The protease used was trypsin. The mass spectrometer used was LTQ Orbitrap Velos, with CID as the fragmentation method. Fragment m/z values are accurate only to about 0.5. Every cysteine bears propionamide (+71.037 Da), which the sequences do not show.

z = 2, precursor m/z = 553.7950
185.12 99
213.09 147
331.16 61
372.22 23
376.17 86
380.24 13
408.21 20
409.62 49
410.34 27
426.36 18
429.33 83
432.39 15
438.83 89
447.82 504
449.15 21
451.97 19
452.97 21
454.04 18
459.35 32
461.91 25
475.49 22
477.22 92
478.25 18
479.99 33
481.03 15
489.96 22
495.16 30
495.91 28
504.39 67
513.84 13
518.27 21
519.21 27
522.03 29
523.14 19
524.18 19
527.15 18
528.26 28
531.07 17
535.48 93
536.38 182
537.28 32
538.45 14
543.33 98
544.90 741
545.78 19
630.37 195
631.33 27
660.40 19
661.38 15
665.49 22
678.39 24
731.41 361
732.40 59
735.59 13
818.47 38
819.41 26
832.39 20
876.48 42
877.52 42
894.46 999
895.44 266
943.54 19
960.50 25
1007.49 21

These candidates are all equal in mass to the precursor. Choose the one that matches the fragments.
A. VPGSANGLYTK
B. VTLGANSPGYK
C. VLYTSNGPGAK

Best fit: C

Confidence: 99%
Ion assignments: y4 (372.22), y5 (429.33), y6 (543.33), y7 (630.37), y8 (731.41), y9 (894.46), y9++ (447.82), y10 (1007.49), y10++ (504.39), b2 (213.09), b3 (376.17), b4 (477.22), b6 (678.39), b8 (832.39), b10 (960.50), y9-H2O (876.48), y9-NH3 (877.52), y9-H2O++ (438.83), b4-H2O (459.35), b6-H2O (660.40), a2 (185.12), a5 (536.38), precursor-H2O++ (544.90), b4 isotope (478.25), y7 isotope (631.33), y8 isotope (732.40), y9 isotope (895.44)